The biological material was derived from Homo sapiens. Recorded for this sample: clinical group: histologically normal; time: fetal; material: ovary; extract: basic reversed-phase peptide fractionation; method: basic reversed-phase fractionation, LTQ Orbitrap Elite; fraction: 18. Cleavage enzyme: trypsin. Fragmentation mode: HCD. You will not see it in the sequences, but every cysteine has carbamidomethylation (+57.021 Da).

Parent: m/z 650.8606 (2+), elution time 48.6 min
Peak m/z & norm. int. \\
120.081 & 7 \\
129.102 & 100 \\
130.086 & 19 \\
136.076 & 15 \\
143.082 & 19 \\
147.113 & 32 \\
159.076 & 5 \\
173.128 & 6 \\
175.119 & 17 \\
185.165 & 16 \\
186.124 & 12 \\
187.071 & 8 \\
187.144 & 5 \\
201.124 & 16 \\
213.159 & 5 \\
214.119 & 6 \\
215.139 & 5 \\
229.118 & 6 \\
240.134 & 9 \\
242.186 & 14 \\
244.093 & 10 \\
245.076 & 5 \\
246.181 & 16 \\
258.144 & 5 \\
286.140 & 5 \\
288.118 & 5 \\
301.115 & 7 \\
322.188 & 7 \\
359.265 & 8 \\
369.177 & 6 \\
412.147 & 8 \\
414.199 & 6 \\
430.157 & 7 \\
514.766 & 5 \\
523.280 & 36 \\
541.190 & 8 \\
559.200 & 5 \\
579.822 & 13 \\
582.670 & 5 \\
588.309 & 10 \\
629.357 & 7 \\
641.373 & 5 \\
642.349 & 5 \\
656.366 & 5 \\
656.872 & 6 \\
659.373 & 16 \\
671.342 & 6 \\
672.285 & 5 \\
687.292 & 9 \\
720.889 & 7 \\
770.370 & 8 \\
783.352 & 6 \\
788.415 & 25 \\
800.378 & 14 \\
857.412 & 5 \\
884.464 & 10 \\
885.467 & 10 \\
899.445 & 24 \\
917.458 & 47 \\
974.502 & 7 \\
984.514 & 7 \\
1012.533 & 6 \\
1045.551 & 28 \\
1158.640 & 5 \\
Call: [Carbamyl]-VLKEEGNELVK [99%]
Elemental formula: C56H97N15O20
Error: +2.5 ppm
Matched intensity: 54%
Bonds covered: 8 of 10
Protein: Mitochondrial import receptor subunit TOM34 (TOMM34, Q15785)
Protein's organism: Homo sapiens
Neutral mass: 1299.707 Da
Identified fragments:
  147.11 y1
  246.18 y2
  359.27 y3
  659.37 y6
  788.42 y7
  917.46 y8
  1045.55 y9
  523.28 y9(2+)
  1158.64 y10
  579.82 y10(2+)
  143.08 b1
  642.35 b5
  129.10 y1-H2O
  130.09 y1-NH3
  899.45 y8-H2O
  514.77 y9-NH3(2+)
  301.12 int(EGN)
  414.20 int(GNEL)
  430.16 int(EEGN)